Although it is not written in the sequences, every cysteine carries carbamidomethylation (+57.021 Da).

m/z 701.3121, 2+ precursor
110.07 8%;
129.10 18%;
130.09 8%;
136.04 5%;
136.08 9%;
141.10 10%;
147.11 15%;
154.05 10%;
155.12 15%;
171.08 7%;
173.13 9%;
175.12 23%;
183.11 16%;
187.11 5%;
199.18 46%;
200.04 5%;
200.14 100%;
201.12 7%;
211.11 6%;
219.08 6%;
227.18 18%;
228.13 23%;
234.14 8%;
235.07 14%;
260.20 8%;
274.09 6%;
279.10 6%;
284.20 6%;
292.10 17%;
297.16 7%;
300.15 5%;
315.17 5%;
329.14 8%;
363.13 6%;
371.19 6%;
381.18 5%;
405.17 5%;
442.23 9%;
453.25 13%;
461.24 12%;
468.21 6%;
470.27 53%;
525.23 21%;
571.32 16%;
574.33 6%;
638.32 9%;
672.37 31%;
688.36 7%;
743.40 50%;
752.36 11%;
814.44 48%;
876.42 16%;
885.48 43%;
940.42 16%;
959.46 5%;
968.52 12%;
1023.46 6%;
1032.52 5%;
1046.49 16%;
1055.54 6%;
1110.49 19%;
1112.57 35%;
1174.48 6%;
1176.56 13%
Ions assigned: y_1 at 147.11 | y_2 at 234.14 | y_3 at 381.18 | y_4 at 468.21 | y_5 at 525.23 | y_6 at 638.32 | y_7 at 752.36 | y_9 at 940.42 | y_11 at 1174.48 | b_2 at 228.13 | b_3 at 315.17 | y_1-H2O at 129.10 | y_1-NH3 at 130.09 | y_5-CH4SO at 461.24 | y_7-CH4SO at 688.36 | y_9-CH4SO at 876.42 | y_10-CH4SO at 1023.46 | y_11-CH4SO at 1110.49 | b_2-NH3 at 211.11 | b_3-H2O at 297.16 | a_2 at 200.14 | SM(ox)G-H2O internal at 274.09 | SM(ox)G internal at 292.10
Candidate peptides:
  NISM(ox)GMNLGSM(ox)SK - 0.99
Error: -0.1 ppm
Bond coverage: 10 of 12
Observed mass: 1400.610 Da
Residues the ladder does not order: N1-I2, G5-M6

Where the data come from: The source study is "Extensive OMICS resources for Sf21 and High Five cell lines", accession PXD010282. Species listed for the study: Spodoptera frugiperda and Trichoplusia ni. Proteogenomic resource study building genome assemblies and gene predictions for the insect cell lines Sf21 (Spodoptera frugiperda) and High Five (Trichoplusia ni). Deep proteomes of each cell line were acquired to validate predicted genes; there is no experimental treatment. The digestion used trypsin. The peak lists were processed by MaxQuant, which moves fragments of known charge to their 1+ m/z.